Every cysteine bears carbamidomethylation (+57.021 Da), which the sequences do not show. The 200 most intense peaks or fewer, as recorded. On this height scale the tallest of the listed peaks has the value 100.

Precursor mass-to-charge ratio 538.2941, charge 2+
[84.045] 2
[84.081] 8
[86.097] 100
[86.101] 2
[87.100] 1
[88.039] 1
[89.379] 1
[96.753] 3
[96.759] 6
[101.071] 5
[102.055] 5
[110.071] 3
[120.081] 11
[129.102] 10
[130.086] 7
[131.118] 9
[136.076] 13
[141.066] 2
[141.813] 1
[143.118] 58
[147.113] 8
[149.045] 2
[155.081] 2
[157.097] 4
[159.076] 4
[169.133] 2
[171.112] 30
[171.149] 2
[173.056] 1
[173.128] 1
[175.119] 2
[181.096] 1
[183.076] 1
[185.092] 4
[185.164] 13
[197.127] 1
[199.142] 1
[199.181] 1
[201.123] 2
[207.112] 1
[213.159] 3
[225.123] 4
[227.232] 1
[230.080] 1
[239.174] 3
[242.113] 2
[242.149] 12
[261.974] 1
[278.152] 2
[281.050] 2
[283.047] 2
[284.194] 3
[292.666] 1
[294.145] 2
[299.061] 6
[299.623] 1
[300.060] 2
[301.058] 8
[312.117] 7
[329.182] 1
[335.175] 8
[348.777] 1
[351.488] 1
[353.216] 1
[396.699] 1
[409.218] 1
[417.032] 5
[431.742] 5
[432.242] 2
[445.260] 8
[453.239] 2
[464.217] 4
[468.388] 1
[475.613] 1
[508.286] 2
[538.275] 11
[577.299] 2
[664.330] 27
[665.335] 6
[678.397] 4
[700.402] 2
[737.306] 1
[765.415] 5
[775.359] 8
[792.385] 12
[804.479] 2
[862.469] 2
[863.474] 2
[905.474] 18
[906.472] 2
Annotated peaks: 147.113 is y1 +K | 278.152 is y2 +M | 335.175 is y3 +G | 464.217 is y4 +E | 577.299 is y5 +L | 664.330 is y6 +S | 792.385 is y7 +Q | 396.699 is y7++ | 905.474 is y8 +L | 453.239 is y8++ | 171.112 is b2 +AV | 284.194 is b3 +L | 129.102 is y1-H2O | 130.086 is y1-NH3 | 775.359 is y7-NH3 | 143.118 is a2 | 173.128 is SL-CO internal | 185.164 is VL-CO internal | 201.123 is SL internal | 213.159 is VL internal | 242.149 is LQ internal | 329.182 is LQS internal | 84.045 is Imm-E-H2O | 84.081 is Imm-K-NH3 | 86.097 is Imm-L/I | 101.071 is Imm-Q | 102.055 is Imm-E | 87.100 is Imm-L/I iso1 | 665.335 is y6 iso1 | 906.472 is y8 iso1
Proposed sequence: AVLQSLEGMK
How sure: firm
Mods: none; Error: -0.6 ppm; Explained intensity: 66%; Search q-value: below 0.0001; Source protein: 40S ribosomal protein S19 (TRIADDRAFT_38108, B3S4T5); Position in protein: 104-113

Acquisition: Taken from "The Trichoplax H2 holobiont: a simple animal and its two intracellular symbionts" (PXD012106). The sample originates from Trichoplax sp. H2. Conditions of this sample: material: whole animals. Peptides were generated by digestion with trypsin. Measured on Q Exactive (HCD).